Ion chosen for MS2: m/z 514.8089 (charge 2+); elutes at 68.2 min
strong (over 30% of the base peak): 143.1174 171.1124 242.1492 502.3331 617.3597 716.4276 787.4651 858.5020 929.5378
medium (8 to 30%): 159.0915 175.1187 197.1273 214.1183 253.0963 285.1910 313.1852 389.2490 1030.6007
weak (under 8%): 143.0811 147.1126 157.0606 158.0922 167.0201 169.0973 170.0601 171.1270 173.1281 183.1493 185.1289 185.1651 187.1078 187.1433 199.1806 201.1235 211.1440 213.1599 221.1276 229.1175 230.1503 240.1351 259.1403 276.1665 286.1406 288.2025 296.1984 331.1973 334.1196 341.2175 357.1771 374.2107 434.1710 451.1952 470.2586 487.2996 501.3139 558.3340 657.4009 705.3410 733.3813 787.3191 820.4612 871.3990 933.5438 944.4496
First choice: VAAAVDLITR
How sure: almost certain
Calculated mass: 1027.6026 Da; Protein: Fatty acid synthase (Fasn, P12785); Protein's organism: Rattus norvegicus; Neutral mass: 1027.603 Da; Order not fixed by the main ion series: none
Explained peaks:
- y1, 175.1187
- y2, 276.1665
- y3, 389.2490
- y4, 502.3331
- y5, 617.3597
- y6, 716.4276
- y7, 787.4651
- y8, 858.5020
- y9, 929.5378
- b2, 171.1124
- b3, 242.1492
- b4, 313.1852
- y1-NH3, 158.0922
- y2-NH3, 259.1403
- a2, 143.1174
- a4, 285.1910
- AA internal, 143.0811
- DL-CO internal, 201.1235
- AAA internal, 214.1183
- DL internal, 229.1175
- AVD internal, 286.1406
- AAVD internal, 357.1771

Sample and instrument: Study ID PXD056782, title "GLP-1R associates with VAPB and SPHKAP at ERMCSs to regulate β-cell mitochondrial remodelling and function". Organism of origin: Rattus norvegicus. Sample conditions: material: beta cell line (insulinoma cells); extract: anti-FLAG co-immunoprecipitate, on-bead tryptic digest. For digestion, trypsin was used. Peptides were fragmented with HCD and the spectra were recorded on Q Exactive.